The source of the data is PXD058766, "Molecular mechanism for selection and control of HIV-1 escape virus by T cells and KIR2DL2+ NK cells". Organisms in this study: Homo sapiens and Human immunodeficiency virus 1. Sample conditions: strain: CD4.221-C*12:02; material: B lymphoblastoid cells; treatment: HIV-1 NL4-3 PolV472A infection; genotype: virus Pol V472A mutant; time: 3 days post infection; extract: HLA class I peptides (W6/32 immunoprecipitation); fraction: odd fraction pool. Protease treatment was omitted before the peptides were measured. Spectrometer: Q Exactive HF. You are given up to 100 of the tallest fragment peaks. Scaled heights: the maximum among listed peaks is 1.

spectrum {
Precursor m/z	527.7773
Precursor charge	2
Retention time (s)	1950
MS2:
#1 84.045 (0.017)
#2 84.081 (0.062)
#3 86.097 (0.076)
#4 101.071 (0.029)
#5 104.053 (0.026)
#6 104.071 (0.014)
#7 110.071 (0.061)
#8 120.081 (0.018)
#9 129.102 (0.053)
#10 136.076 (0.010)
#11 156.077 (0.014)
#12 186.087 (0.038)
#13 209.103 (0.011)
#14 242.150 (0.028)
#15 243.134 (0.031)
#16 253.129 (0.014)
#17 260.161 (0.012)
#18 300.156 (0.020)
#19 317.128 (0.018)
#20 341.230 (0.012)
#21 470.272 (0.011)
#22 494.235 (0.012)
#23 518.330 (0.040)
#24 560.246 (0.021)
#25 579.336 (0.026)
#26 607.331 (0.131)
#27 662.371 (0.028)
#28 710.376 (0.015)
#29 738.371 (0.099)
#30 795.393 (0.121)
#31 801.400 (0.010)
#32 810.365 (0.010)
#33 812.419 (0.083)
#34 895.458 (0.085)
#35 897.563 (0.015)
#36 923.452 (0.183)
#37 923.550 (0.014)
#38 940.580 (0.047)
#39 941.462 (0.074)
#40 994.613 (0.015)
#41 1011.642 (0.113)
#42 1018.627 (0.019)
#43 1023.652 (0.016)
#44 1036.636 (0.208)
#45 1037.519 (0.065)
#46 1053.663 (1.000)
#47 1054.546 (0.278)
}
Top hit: IAREHMGQL - 99%
Mods: none; Calculated mass: 1053.5389 Da; Precursor error: +1.0 ppm; Bond coverage: 7 of 8; Protein: Eukaryotic translation initiation factor 4 gamma 1 (EIF4G1, Q04637); Position in protein: 1292-1300; Species: Homo sapiens; Neutral mass: 1053.540 Da; Stretches of unproven order: A2-R3
Interpreted peaks:
84.05	imm E-H2O
86.10	imm L/I
101.07	imm Q
104.05	imm M
110.07	imm H
242.15	y2-H2O
243.13	y2-NH3
260.16	y2
300.16	y3-NH3
317.13	internal MGQ
341.23	b3
470.27	b4
579.34	a5
607.33	b5
710.38	a6
738.37	b6
795.39	b7
895.46	a8
923.45	b8
941.46	y8
1054.55	p